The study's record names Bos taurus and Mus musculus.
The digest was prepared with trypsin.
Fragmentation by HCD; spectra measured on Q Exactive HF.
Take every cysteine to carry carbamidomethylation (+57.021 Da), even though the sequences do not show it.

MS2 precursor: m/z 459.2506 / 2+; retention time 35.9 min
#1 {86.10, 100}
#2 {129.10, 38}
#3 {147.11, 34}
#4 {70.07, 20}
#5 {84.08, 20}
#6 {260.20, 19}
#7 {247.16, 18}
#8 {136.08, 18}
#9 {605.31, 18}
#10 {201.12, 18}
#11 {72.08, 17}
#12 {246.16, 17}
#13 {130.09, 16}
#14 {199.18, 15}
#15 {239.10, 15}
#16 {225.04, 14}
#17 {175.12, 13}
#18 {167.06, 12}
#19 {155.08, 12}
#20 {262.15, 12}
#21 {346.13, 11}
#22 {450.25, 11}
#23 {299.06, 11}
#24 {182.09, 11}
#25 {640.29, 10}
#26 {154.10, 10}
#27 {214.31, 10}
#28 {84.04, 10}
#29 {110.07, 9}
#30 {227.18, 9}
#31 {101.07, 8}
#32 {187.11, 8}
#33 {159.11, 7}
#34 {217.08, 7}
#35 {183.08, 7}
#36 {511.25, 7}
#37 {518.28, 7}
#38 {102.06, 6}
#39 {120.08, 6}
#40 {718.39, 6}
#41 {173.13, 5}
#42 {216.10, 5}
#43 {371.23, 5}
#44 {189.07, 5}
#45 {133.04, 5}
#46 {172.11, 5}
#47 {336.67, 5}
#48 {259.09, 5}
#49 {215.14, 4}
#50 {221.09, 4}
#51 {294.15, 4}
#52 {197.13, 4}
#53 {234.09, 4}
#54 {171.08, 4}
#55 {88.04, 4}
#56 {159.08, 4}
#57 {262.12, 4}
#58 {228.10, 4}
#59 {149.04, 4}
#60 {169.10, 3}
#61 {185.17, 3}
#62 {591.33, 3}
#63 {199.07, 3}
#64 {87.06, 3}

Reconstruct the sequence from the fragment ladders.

With a charge of 2+, the precursor at m/z 459.2506 amounts to 916.487 Da as a neutral molecule.

y series from the C-terminal end, starting value H2O + H+ (19.018):
y1 147.11: +128.09 = K
y2 260.20: +113.09 = L/I
y4 518.28: +258.08 = a gap consistent with E + E
y5 605.31: +87.03 = S
y6 718.39: +113.08 = L/I
Difference between MH+ and the last y ion: 199.10 = possibly A + Q

What the steps support is (199.10 Da)LS(258.08 Da)LK; they leave the rest open. Read L as L or I.

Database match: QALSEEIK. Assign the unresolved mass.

199.10 Da is QA, whose residues add up to 199.096.
258.08 Da is EE, whose residues add up to 258.085.
Whole peptide: calculated 916.487 Da, measured 916.487.

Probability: 99%
Peak annotations: 147.11 -> y1+, 260.20 -> y2+, 518.28 -> y4+, 605.31 -> y5+, 718.39 -> y6+, 129.10 -> y1-H2O+, 130.09 -> y1-NH3+, 371.23 -> y3-H2O+, 182.09 -> b2-H2O+, 183.08 -> b2-NH3+, 511.25 -> b5-H2O+, 640.29 -> b6-H2O+, 101.07 -> a1+, 172.11 -> a2+, 450.25 -> prec-H2O++, 346.13 -> int. SEE, 84.04 -> imm E-H2O, 84.08 -> imm K-NH3, 86.10 -> imm L/I, 102.06 -> imm E